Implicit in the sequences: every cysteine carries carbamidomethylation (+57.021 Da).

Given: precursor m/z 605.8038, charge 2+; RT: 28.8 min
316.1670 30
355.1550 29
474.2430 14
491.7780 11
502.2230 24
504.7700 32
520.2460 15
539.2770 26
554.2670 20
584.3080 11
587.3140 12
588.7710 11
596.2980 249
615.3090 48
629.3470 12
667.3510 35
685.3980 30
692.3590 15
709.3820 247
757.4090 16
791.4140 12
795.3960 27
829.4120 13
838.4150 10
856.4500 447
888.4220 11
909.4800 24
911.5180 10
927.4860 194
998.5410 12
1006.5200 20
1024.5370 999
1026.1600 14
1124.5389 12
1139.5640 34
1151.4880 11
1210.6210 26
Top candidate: ADPAFIGFSASK
Confidence: 99%
Modified residues: none | Formula: C56H83N13O17 | Monoisotopic mass: 1209.6030 Da | Mass error: -8.2 ppm | Explained intensity: 86% | Backbone bonds with an ion: 7 of 11 | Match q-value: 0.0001 | Protein's organism: Periconia digitata | Measured neutral mass: 1209.593 Da | Order taken from the database: F8-K12
Marked peaks:
316.1670 30 none
355.1550 29 b4
474.2430 14 none
491.7780 11 none
502.2230 24 b5
504.7700 32 none
520.2460 15 none
539.2770 26 y5
554.2670 20 none
584.3080 11 none
587.3140 12 a6
588.7710 11 none
596.2980 249 y6
615.3090 48 b6
629.3470 12 none
667.3510 35 none
685.3980 30 none
692.3590 15 y7-NH3
709.3820 247 y7
757.4090 16 none
791.4140 12 none
795.3960 27 none
829.4120 13 none
838.4150 10 none
856.4500 447 y8
888.4220 11 b9-H2O
909.4800 24 y9-H2O
911.5180 10 none
927.4860 194 y9
998.5410 12 none
1006.5200 20 y10-H2O
1024.5370 999 y10
1026.1600 14 none
1124.5389 12 none
1139.5640 34 y11
1151.4880 11 none
1210.6210 26 none

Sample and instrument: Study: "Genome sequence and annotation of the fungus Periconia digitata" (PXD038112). Sample source (organism): Periconia digitata. Digest: trypsin. Instrument of acquisition: timsTOF Pro.